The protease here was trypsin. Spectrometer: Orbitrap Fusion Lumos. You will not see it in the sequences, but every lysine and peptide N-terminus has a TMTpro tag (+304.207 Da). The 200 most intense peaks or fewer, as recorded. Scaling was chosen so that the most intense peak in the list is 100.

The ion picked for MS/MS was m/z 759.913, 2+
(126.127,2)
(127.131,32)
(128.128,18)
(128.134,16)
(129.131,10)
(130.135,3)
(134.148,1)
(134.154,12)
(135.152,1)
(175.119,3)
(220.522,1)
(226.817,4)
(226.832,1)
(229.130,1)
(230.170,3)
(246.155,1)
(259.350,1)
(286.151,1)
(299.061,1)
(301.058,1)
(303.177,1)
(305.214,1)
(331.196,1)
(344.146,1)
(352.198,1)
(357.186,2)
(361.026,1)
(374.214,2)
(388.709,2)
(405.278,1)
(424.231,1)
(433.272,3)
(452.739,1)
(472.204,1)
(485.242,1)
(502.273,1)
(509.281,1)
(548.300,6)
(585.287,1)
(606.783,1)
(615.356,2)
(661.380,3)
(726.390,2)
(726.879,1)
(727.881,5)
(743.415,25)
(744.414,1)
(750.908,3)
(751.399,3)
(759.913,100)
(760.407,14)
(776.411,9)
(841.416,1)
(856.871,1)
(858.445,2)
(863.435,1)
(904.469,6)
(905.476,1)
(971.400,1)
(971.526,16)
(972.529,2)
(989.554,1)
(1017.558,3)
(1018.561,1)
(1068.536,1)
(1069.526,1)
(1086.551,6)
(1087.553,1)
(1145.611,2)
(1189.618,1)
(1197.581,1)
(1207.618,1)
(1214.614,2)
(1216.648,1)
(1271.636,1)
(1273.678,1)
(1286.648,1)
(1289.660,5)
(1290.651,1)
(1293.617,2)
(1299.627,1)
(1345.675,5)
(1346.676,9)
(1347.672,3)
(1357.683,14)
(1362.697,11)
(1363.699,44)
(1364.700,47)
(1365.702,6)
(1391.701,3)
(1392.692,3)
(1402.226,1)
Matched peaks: y(1) at 175.119; y(2) at 246.155; y(3) at 303.177; y(4) at 374.214; y(5) at 502.273; y(6) at 615.356; y(7) at 743.415; y(8) at 858.445; y(9) at 971.526; y(10) at 1086.551; b(1) at 433.272; b(2) at 548.300; b(3) at 661.380; b(4) at 776.411; b(5) at 904.469; b(6) at 1017.558; b(7) at 1145.611; b(8) at 1216.648; b(9) at 1273.678; y(2)-NH3 at 229.130; y(3)-NH3 at 286.151; y(4)-NH3 at 357.186; y(5)-NH3 at 485.242; y(7)-NH3 at 726.390; y(8)-NH3 at 841.416; y(10)-H2O at 1068.536; y(10)-NH3 at 1069.526; a(1) at 405.278; a(6) at 989.554; prec-H2O(2+) at 750.908; prec-NH3(2+) at 751.399; prec(2+) at 759.913; internal DLD at 344.146; internal DLDQ at 472.204; whole tag at 305.214; reporter at 126.127; reporter at 127.131; reporter at 128.128; reporter at 128.134; reporter at 129.131; reporter at 130.135; reporter at 134.148; reporter at 134.154; reporter at 135.152; y(7) iso1 at 744.414; b(5) iso1 at 905.476; y(9) iso1 at 972.529; b(6) iso1 at 1018.561; y(10) iso1 at 1087.553
Ranking:
- QDLDQLQAGAR | 0.99
Monoisotopic mass: 1517.8123 Da
Bonds covered: 10 of 10
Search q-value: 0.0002
Precursor neutral mass: 1517.811 Da
Stretches of unproven order: none